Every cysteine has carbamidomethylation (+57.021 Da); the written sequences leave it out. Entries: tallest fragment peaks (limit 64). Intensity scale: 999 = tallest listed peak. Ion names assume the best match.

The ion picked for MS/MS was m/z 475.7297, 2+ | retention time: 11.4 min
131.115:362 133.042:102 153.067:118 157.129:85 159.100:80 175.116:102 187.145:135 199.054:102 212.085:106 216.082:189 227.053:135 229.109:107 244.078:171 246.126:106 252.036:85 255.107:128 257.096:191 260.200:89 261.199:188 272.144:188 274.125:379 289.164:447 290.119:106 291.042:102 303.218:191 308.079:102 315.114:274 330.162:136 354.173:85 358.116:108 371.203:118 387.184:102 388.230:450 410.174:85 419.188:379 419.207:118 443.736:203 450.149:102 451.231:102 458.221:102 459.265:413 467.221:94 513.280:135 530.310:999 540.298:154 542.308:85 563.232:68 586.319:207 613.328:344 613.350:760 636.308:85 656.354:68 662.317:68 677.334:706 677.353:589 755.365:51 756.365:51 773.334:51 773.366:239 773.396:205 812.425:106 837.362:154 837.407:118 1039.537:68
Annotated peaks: 175.12 [y1 +R], 289.16 [y2 +N], 388.23 [y3 +V], 459.27 [y4 +A], 530.31 [y5 +A], 677.33 [y6 +M[+15.9949]], 837.36 [y7 +C], 419.19 [y7^2], 274.13 [b2 +LC], 563.23 [b5 +M[+15.9949]AA], 371.20 [y3-NH3], 513.28 [y5-NH3], 246.13 [a2], 467.22 [parent-NH3^2], 290.12 [M[+15.9949]AA internal], 450.15 [CM[+15.9949]AA internal], 133.04 [imm C(cam)]
Candidates:
* LCM[+15.9949]AAVNR	99%
Modifications: oxidation on M3
Theoretical neutral mass: 949.4474 Da
Precursor error: -2.6 ppm
Share of listed intensity explained: 40%
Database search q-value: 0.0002
Order not fixed by the main ion series: none

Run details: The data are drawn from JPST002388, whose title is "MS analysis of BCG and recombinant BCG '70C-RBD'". The study checks expression of a recombinant fusion protein (MPB70 C-terminal region with the SARS-CoV-2 spike receptor-binding domain) in Mycobacterium bovis BCG. Culture filtrate and cell lysate of parental BCG and recombinant BCG 70C-RBD were separated by SDS-PAGE, and bands near 40 and 60 kDa were analysed by LC-MS/MS. Conditions of this sample: organism: Mycobacterium bovis BCG; medium: Sauton medium; extract: SDS-PAGE gel band, in-gel trypsin digest. enzyme=trypsin. Acquisition instrument: TripleTOF 5600.